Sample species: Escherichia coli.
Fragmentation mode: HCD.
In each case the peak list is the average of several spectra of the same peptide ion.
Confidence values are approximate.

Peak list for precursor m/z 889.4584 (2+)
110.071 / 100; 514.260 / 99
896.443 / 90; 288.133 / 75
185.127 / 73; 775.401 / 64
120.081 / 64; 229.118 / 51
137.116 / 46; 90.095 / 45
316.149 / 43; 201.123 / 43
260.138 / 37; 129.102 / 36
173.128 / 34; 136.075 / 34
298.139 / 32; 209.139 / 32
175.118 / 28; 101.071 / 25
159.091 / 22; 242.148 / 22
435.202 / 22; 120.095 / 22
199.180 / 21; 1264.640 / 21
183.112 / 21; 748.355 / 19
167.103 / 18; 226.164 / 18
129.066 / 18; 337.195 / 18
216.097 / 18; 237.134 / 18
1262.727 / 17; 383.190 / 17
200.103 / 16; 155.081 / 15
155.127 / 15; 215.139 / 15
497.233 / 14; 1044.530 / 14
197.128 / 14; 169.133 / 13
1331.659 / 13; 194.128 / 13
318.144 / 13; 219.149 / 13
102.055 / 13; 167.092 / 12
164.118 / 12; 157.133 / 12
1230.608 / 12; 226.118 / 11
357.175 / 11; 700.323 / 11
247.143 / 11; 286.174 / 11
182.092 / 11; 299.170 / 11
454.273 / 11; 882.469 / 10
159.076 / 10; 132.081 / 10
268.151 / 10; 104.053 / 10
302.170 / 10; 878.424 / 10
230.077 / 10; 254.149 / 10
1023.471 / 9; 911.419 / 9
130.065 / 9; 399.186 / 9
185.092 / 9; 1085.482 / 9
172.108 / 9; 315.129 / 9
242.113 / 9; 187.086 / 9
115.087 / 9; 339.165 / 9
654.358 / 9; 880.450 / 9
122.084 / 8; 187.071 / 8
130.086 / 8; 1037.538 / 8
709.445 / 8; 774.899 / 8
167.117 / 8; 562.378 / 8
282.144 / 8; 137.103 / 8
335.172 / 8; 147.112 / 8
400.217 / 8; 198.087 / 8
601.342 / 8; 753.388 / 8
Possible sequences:
1. LDSITWR[Label:13C(6)15N(4)]PVADNNTR[Label:13C(6)15N(4)], probability 0.99
Formula: C63[13C]12H120N16[15N]8O25
Share of listed intensity explained: 31%
Fragment assignments: y1 (185.127), y2 (286.174), y3 (400.217), y4 (514.260), y6 (700.323), y8 (896.443), y13^2 (775.401), b2 (229.118), b3 (316.149), b7 (882.469), y1-H2O (167.117), y3-NH3 (383.190), y4-NH3 (497.233), y11-H2O (1331.659), b3-H2O (298.139), a2 (201.123), prec-H2O^2 (880.450), internal-SIT (302.170), W immonium (159.091)